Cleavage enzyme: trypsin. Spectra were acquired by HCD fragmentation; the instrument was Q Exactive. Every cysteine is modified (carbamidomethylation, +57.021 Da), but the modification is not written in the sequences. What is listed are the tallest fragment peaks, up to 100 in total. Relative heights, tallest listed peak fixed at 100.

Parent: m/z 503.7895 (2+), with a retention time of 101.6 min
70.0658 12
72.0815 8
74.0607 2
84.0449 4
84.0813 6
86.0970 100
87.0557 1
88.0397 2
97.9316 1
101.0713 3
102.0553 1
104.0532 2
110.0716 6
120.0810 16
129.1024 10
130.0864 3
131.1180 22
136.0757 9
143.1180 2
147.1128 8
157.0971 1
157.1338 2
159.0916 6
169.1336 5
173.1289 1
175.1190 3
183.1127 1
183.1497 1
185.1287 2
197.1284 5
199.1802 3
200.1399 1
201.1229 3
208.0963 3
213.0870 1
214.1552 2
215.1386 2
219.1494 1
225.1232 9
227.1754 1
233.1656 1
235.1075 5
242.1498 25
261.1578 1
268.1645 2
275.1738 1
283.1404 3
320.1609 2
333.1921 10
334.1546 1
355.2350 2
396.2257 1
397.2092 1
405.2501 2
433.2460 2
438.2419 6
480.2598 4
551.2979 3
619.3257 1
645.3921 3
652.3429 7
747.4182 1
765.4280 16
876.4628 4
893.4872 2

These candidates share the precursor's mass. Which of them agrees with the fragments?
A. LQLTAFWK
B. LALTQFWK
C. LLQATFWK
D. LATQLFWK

A
b and y ions matched to peaks: 9 for A, 5 for B, 7 for C and 5 for D.

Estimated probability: 99%
Labelled peaks: y1 at 147.1128, y2 at 333.1921, y3 at 480.2598, y4 at 551.2979, y5 at 652.3429, y6 at 765.4280, y7 at 893.4872, b2 at 242.1498, b3 at 355.2350, y1-18 at 129.1024, y1-17 at 130.0864, y6-18 at 747.4182, y7-17 at 876.4628, y7-18^2 at 438.2419, b2-17 at 225.1232, a2 at 214.1552, int. LT-18 at 197.1284, int. LT at 215.1386, int. TAF at 320.1609, int. FW at 334.1546, int. LTAF at 433.2460, T immonium at 74.0607, Q-17 immonium at 84.0449, K-17 immonium at 84.0813, L/I immonium at 86.0970, Q immonium at 101.0713, F immonium at 120.0810, W immonium at 159.0916